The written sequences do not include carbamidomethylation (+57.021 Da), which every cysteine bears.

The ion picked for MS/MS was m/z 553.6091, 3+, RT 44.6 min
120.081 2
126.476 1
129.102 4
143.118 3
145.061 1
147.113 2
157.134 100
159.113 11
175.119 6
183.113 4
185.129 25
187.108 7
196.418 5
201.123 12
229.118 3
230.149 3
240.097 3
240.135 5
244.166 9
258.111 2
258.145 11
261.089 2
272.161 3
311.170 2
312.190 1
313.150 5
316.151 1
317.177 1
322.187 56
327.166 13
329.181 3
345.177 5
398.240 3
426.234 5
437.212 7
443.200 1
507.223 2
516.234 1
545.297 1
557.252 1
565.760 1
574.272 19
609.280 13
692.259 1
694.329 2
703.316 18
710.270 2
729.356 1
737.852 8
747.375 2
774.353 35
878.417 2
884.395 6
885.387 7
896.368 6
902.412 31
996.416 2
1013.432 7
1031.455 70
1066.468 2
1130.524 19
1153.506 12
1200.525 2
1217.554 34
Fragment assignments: y1 +R at 175.119; y2 +F at 322.187; y3 +D at 437.212; y4 +H at 574.272; y5 +E at 703.316; y6 +A at 774.353; y7 +Q at 902.412; y8 +E at 1031.455; y8^2 at 516.234; y9 +V at 1130.524; y9^2 at 565.760; y10 +S at 1217.554; y10^2 at 609.280; y12^2 +GI at 694.329; y13^2 +S at 737.852; b2 +AI at 185.129; b3 +S at 272.161; b4 +G at 329.181; y4-NH3 at 557.252; y7-H2O at 884.395; y7-NH3 at 885.387; y7-NH3^2 at 443.200; y8-H2O^2 at 507.223; y10-NH3 at 1200.525; b4-H2O at 311.170; a2 at 157.134; a3 at 244.166; int SG at 145.061; int SV-CO at 159.113; int IS-H2O at 183.113; int SV at 187.108; int IS at 201.123; int VE at 229.118; int ISG-H2O at 240.135; int ISG at 258.145; int SVE at 316.151; int SGIS at 345.177; immonium F at 120.081
First choice: AISGISVEQAEHDFR (very strong, 99%)
Molecular formula: C71H111N21O25; Calculated mass: 1657.8060 Da; Precursor mass error: -0.3 ppm; Explained intensity: 86%

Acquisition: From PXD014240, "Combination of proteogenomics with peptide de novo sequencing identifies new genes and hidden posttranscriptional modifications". This sample is of Sordaria macrospora origin. Recorded for this sample: strain: R19027 (wild type); genotype: wild type; genome: PRJNA391581; material: mycelium; time: 7 days; medium: BMM liquid medium; method: trypsin digestion, pH 8. Digestion enzyme: trypsin.